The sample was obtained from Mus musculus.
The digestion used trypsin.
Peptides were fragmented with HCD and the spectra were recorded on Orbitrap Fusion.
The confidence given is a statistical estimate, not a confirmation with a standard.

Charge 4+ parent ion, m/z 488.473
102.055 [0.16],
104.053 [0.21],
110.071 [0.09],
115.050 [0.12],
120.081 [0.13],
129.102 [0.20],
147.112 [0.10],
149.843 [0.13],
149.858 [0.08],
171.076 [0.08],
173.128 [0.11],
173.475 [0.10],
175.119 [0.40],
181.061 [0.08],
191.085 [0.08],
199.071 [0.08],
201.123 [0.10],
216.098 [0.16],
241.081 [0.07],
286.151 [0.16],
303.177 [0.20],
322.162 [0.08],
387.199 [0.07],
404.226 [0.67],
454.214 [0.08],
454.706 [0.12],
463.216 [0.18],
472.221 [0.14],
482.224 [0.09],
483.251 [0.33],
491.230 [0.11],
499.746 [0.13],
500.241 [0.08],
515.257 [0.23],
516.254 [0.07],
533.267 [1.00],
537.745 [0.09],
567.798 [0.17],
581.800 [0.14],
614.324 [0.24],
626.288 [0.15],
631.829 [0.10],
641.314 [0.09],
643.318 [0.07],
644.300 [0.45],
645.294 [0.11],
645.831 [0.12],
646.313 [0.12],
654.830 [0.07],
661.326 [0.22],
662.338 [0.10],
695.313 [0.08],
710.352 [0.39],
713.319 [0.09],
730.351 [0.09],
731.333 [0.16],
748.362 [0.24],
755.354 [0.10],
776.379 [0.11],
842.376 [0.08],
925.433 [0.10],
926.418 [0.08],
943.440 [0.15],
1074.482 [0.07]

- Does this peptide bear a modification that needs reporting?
  Affirmative: a diglycine remnant of ubiquitin on K2.

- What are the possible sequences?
  - NK[GG]HFNTSMESQETQR	0.99

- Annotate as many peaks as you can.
  102.055 is imm. E, 104.053 is imm. M, 110.071 is imm. H, 120.081 is imm. F, 175.119 is y1, 216.098 is NT internal, 286.151 is y2-17, 303.177 is y2, 322.162 is y5-18^2+, 387.199 is y3-17, 404.226 is y3, 463.216 is b7-18^2+, 472.221 is b7^2+, 515.257 is y4-18, 533.267 is y4, 537.745 is b8^2+, 641.314 is b4, 643.318 is y5-18, 644.300 is y5-17, 661.326 is y5, 730.351 is y6-18, 731.333 is y6-17, 748.362 is y6, 755.354 is b5, 925.433 is b7-18, 926.418 is b7-17, 943.440 is b7, 1074.482 is b8

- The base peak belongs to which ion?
  m/z 533.267 is due to y4, that is, the last 4 residues (ETQR), charge 1+.

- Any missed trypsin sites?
  None.

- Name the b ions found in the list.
  b4, b5, b7 and b8.

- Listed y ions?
  y1, y2, y3, y4, y5 and y6.